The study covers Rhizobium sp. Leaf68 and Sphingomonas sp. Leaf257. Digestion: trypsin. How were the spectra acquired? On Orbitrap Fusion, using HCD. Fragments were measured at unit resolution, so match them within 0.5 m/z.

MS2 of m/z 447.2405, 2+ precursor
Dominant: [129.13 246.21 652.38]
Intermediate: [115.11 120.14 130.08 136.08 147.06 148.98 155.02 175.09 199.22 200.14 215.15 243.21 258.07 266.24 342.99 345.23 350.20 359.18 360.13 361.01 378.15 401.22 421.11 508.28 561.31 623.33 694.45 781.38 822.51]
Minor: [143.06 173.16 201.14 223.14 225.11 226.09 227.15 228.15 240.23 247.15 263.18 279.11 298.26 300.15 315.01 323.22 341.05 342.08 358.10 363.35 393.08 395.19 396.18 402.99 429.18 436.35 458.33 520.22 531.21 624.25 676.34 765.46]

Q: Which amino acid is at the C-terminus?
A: Lysine, K.

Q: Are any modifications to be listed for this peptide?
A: No, none to report.

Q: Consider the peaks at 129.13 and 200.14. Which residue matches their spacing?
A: The match is alanine (A): gap 71.01, residue mass 71.04.

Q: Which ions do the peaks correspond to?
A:
147.06	y1
246.21	y2
345.23	y3
508.28	y4
623.33	y5
694.45	y6
765.46	y7
822.51	y8
129.13	b2
200.14	b3
402.99	y8-H2O++
531.21	b6-H2O
358.10	a5
136.08	imm(Y)
624.25	y5 isotope

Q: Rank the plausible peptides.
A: AGAADYVVK (prob. 0.99)

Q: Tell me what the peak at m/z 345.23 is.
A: m/z: 345.23 | Ion: y3 | Description: the last 3 residues (VVK), charge 1+

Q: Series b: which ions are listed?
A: b2 and b3.